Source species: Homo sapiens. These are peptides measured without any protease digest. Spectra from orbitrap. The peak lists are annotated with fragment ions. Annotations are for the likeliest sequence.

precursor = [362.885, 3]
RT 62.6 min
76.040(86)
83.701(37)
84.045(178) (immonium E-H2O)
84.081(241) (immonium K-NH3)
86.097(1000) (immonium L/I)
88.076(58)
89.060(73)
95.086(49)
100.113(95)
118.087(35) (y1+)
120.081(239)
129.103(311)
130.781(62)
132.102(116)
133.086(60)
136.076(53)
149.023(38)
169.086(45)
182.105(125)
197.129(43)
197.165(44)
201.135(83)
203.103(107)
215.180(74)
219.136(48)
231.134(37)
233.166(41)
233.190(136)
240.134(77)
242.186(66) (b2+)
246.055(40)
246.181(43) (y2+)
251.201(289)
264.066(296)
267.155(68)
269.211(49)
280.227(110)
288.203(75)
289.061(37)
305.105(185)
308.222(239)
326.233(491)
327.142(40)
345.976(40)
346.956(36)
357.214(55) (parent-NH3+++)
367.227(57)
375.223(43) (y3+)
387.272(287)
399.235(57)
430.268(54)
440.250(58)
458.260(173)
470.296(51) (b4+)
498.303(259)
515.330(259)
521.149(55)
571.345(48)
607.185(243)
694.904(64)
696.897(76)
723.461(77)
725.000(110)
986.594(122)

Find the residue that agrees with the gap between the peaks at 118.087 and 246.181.
A residue mass of 128.095, that of lysine (K), matches the observed gap of 128.094.

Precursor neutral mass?
First m/z − 1.00728, then × 3: 1085.633 Da.

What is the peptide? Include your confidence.
KILDELEKV (near certain)

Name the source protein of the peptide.
Ganglioside-induced differentiation-associated protein 1 (GDAP1, Q8TB36), residues 207 to 215.

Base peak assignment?
The peak at m/z 86.097 is the ion immonium L/I, which here means the immonium ion of leucine or isoleucine.

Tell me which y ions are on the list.
y1, y2 and y3.

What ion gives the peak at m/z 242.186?
m/z 242.186 corresponds to b2+, i.e. the first 2 residues (KI), charge 1+.